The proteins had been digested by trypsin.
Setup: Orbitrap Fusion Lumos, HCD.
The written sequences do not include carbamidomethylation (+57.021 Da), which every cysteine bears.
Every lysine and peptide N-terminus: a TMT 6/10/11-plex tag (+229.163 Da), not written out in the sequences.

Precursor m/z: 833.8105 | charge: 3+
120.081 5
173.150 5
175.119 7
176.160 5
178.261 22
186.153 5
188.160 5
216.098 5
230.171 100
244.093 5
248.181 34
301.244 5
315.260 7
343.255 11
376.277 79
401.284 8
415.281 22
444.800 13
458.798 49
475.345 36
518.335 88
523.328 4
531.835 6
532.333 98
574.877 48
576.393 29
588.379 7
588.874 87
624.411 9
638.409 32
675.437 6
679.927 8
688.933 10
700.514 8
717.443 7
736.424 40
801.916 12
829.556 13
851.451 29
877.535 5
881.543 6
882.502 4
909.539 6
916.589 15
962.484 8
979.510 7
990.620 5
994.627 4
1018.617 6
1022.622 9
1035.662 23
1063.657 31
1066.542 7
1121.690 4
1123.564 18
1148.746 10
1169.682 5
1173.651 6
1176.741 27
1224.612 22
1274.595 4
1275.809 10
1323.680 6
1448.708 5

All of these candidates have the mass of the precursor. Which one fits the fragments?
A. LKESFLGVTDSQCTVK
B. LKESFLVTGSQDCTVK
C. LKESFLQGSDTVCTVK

Candidate B. Matched b and y ions stand at 18 for A, 25 for B and 16 for C.

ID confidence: 99%
Fragment annotation: [(120.081, "imm F"), (216.098, "internal SQ"), (230.171, "whole tag"), (244.093, "internal QD"), (315.260, "a1+"), (343.255, "b1+"), (376.277, "y1+"), (415.281, "b3++"), (458.798, "b4++"), (475.345, "y2+"), (523.328, "b5-H2O++"), (532.333, "b5++"), (576.393, "y3+"), (588.874, "b6++"), (638.409, "b7++"), (679.927, "b8-H2O++"), (688.933, "b8++"), (700.514, "b2+"), (717.443, "b9++"), (736.424, "y4+"), (829.556, "b3+"), (851.451, "y5+"), (882.502, "b12++"), (916.589, "b4+"), (962.484, "y6-NH3+"), (979.510, "y6+"), (1035.662, "a5+"), (1063.657, "b5+"), (1066.542, "y7+"), (1123.564, "y8+"), (1148.746, "a6+"), (1176.741, "b6+"), (1224.612, "y9+"), (1275.809, "b7+"), (1323.680, "y10+")]